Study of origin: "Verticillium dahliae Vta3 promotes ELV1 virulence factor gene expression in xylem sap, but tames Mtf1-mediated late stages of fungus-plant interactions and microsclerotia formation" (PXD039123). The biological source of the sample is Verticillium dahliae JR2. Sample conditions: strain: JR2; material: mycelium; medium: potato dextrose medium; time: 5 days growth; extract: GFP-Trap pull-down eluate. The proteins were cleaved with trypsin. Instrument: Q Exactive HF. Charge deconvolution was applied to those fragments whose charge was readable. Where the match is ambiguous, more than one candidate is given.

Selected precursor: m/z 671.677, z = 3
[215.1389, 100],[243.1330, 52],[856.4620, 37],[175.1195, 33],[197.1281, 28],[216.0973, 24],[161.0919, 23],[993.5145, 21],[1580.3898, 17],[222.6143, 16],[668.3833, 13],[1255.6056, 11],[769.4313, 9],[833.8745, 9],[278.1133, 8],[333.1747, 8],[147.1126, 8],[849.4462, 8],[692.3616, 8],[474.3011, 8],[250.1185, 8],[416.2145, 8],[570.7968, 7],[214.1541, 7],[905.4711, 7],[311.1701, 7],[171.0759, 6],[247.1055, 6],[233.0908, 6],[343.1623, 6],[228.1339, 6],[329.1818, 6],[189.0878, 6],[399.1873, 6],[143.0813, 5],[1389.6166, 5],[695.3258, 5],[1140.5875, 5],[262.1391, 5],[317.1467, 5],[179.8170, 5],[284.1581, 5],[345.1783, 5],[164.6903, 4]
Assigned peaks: 161.0919 [a2]; 171.0759 [b2-H2O]; 175.1195 [y1]; 189.0878 [b2]; 311.1701 [int. SQL-H2O]; 317.1467 [b3]; 329.1818 [int. SQL]; 474.3011 [y4]; 570.7968 [y9++]; 668.3833 [y5]; 769.4313 [y6]; 856.4620 [y7]; 993.5145 [y8]; 1140.5875 [y9]; 1255.6056 [y10]
Peptide: TSQLNTIDFHSTH[+57.0215]TVVR
Confidence: 90%
Alternatives: none
Modified residues: carbamidomethylation on H13
Molecular formula: C86H137N27O29
Theoretical neutral mass: 2012.0076 Da
Backbone bonds with an ion: 10 of 16
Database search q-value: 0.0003
Protein match: Pyruvate decarboxylase (BJF96_g10023, A0A2J8D0J1)
Organism: Verticillium dahliae